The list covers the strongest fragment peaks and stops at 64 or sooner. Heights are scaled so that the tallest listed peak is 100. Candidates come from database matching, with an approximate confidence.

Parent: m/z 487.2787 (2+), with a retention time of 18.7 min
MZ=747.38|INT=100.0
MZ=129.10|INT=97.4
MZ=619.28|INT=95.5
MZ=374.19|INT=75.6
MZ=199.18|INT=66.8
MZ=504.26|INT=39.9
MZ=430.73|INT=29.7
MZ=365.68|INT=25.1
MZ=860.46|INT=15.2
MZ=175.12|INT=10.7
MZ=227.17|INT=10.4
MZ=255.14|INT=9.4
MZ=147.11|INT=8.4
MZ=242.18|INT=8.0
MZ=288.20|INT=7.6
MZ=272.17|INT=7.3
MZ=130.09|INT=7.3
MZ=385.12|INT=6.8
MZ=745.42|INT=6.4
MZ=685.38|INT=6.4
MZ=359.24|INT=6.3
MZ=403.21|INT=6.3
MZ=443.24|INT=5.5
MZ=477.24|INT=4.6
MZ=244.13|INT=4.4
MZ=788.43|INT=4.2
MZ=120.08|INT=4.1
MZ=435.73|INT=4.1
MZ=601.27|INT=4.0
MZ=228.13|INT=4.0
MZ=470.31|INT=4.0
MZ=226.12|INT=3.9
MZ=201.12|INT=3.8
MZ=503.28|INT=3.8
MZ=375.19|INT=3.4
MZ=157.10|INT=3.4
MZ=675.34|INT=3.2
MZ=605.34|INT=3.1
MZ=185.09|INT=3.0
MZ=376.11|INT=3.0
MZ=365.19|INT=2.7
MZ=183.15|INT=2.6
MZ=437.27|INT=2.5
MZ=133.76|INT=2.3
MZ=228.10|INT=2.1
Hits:
1. LLKDTMPR (prob. 99%)
Molecular formula: C42H76N12O12S
Monoisotopic mass: 972.5426 Da
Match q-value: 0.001
Fragment assignments:
175.12,y1
199.18,a2
227.17,b2
242.18,internal LK
244.13,internal KD
255.14,y2-NH3
272.17,y2
365.19,y6-H2O++
365.68,y6-NH3++
374.19,y6++
403.21,y3
430.73,y7++
504.26,y4
601.27,y5-H2O
619.28,y5
747.38,y6
860.46,y7

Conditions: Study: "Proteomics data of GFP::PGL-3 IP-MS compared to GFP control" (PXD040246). The sample is from Caenorhabditis elegans. Peptides were produced with trypsin as the protease. Setup: Orbitrap Exploris 480, HCD.